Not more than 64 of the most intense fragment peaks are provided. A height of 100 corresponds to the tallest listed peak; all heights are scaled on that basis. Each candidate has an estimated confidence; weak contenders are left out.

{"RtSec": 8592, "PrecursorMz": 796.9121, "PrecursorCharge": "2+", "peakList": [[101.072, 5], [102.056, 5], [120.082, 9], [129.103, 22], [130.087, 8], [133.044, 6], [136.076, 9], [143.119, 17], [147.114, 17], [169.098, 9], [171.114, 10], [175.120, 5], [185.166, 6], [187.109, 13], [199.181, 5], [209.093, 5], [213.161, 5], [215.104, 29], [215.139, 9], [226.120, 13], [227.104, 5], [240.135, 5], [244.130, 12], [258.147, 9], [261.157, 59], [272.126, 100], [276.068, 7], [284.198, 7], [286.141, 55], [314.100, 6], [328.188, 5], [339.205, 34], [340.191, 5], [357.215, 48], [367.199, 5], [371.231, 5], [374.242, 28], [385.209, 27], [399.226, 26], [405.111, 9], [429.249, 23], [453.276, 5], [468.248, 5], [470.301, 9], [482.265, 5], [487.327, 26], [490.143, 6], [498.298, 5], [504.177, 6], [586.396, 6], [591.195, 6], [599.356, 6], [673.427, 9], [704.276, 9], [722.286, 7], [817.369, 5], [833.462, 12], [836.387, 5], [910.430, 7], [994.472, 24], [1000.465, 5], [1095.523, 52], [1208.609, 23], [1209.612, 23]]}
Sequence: VDGLLTC[+57.0215]C[+57.0215]SVLINK isolated at M+1
Match probability: 50%
Competing matches: VDGLLTC[+57.0215]C[+57.0215]SVLIN[+0.9840]K - 40%
Either deamidation, or the instrument picked a heavier isotope.
Taxon: Homo sapiens; Precursor neutral mass: 1591.810 Da (M+1 peak)
Fragment ions for the leading candidate:
129.10 → y1-H2O
130.09 → y1-NH3
133.04 → C(cam) immonium
143.12 → GL-CO internal
147.11 → y1
171.11 → GL internal
185.17 → VL-CO internal
187.11 → a2
213.16 → VL internal
215.10 → b2
215.14 → LT internal
244.13 → a3
261.16 → y2
272.13 → b3
284.20 → GLL internal
286.14 → DGL internal
357.22 → y3-NH3
367.20 → b4-H2O
374.24 → y3
385.21 → b4
399.23 → DGLL internal
470.30 → y4-NH3
487.33 → y4
498.30 → b5
586.40 → y5
673.43 → y6
833.46 → y7

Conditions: Sample source (organism): Homo sapiens. Sample conditions: method: Q Exactive, LC-MS/MS. Digestion: trypsin. Precursors were fragmented using HCD.